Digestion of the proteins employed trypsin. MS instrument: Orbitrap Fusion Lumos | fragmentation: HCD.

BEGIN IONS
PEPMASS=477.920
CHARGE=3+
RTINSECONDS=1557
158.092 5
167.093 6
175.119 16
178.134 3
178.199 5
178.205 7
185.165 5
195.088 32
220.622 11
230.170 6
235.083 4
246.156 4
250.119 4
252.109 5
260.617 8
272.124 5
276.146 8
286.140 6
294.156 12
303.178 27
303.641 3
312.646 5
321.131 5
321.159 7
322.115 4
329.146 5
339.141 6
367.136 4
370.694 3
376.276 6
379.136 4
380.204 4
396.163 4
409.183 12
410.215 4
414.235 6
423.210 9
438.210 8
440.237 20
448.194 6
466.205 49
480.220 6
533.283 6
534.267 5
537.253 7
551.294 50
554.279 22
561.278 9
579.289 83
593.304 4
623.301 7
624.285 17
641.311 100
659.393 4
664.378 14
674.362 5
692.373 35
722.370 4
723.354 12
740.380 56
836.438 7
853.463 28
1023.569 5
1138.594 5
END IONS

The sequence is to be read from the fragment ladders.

A neutral mass of 1430.738 Da follows from the precursor at m/z 477.920 with charge 3+.

In the y series, reading runs from the C-terminus and begins at water plus a proton (19.018):
y1 175.119: +156.101 = R
y2 246.156: +71.037 = A
y3 303.178: +57.022 = G
y4 440.237: +137.059 = H
y5 554.279: +114.042 = N
y6 641.311: +87.032 = S
y7 740.380: +99.069 = V
y8 853.463: +113.083 = L/I
y10 1023.569: +170.106 = a gap that could be A + V, or G + L/I
y11 1138.594: +115.025 = D
The last y ion falls 293.15 short of MH+, which corresponds to a gap that could be H + R

b ions in order from the N-terminus, measured from a proton (1.007):
b2 195.088: +194.081 = a gap that could be G + H
b3 294.156: +99.068 = V
b4 409.183: +115.027 = D
b5 466.205: +57.022 = G
b6 579.289: +113.084 = L/I
b7 692.373: +113.084 = L/I

Sequence with mass gaps: (194.081 Da)VDGLLVSNHGAR. L = Leu or Ile.

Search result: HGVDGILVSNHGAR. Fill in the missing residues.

The gap of 194.081 is HG, calculated 194.080.
Peptide mass: 1430.738 Da (calculated).

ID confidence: confident, 99%
Assignments:
641.31 → y6
579.29 → b6
740.38 → y7
551.29 → a6
466.21 → b5
692.37 → b7
195.09 → b2
853.46 → y8
303.18 → y3
554.28 → y5
440.24 → y4
624.29 → y6-NH3
175.12 → y1
664.38 → a7
723.35 → y7-NH3
409.18 → b4
294.16 → b3
220.62 → y4++
561.28 → b6-H2O
423.21 → y4-NH3
276.15 → b3-H2O
438.21 → a5
321.16 → y6++
537.25 → y5-NH3
836.44 → y8-NH3
623.30 → y6-H2O
339.14 → int(SNH)
167.09 → a2
448.19 → b5-H2O
414.24 → int(LVSN)
286.14 → int(DGI)
272.12 → int(GVD)
252.11 → int(NH)
329.15 → int(GVDG)
312.65 → y6-NH3++
1023.57 → y10
674.36 → b7-H2O
158.09 → y1-NH3
1138.59 → y11
321.13 → int(SNH-H2O)
396.16 → int(SNHG)
722.37 → y7-H2O
246.16 → y2
380.20 → y11+++
370.69 → y7++